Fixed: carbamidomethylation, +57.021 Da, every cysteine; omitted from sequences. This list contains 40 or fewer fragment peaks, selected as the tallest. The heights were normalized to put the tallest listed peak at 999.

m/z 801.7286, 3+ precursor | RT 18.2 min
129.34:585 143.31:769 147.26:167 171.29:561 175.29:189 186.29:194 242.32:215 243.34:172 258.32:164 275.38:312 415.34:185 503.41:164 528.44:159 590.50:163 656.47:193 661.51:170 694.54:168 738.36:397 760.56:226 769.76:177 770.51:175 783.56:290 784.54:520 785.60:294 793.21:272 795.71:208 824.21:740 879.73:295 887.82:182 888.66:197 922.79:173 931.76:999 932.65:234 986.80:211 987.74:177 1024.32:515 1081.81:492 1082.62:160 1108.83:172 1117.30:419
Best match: GLADGQSQGGQQSGKEDVASEVKK
How sure: 0.99
Modified residues: none
Calculated mass: 2402.1674 Da
Share of listed intensity explained: 60%
Backbone bonds with an ion: 12 of 23
Order not shown by the fragments: G1-L2, G5-Q6, S7-Q8, G10-D17, E21-V22
Marked peaks:
129.34: y1-H2O
143.31: a2
147.26: y1
171.29: b2
242.32: b3
258.32: y2-NH3
275.38: y2
503.41: y4
590.50: y5
661.51: y6
760.56: y7
795.71: y15++
824.21: y16++
922.79: y18-H2O++
931.76: y18++
986.80: y19-H2O++ or y9-H2O
1024.32: y20++
1081.81: y21++
1117.30: y22++

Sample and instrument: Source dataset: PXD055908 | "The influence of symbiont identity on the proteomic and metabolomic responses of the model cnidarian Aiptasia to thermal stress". The origin of the sample is Exaiptasia diaphana. Sample conditions: material: host tissue fraction (symbionts removed). Cleaved with trypsin. Measured on Orbitrap Fusion Lumos (HCD). Fragments were measured at unit resolution, so match them within 0.5 m/z.